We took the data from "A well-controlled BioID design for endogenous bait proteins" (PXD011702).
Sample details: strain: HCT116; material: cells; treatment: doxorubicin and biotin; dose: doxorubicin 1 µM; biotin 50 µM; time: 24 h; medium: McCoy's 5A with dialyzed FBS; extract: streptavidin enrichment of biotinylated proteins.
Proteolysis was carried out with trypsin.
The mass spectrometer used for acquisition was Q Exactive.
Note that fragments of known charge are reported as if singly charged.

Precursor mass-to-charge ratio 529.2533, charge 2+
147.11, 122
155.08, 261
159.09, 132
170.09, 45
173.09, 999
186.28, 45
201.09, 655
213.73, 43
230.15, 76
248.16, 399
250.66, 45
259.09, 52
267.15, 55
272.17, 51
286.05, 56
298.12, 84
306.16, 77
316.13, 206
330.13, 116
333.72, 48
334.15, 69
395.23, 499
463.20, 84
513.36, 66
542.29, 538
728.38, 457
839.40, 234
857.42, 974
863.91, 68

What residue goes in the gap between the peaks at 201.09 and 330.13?
Here the gap is 129.04, a match for glutamate (E) with its residue mass of 129.04.

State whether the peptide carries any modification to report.
Negative.

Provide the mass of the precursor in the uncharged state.
1056.492 Da, i.e. (m/z − 1.00728) × 2.

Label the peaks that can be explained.
147.11 (y1) | 159.09 (immonium W) | 173.09 (a2) | 201.09 (b2) | 230.15 (y2-H2O) | 248.16 (y2) | 259.09 (internal EE) | 298.12 (internal EW-H2O) | 306.16 (internal WF-CO) | 316.13 (internal EW) | 330.13 (b3) | 334.15 (internal WF) | 395.23 (y3) | 542.29 (y4) | 728.38 (y5) | 839.40 (y6-H2O) | 857.42 (y6)

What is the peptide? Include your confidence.
1. AEEWFFTK: 99%

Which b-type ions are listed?
b2 and b3.

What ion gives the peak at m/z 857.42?
That peak, m/z 857.42, is y6: the last 6 residues (EWFFTK), charge 1+.

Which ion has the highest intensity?
The peak at m/z 173.09 is a2: the first 2 residues (AE), charge 1+, minus CO.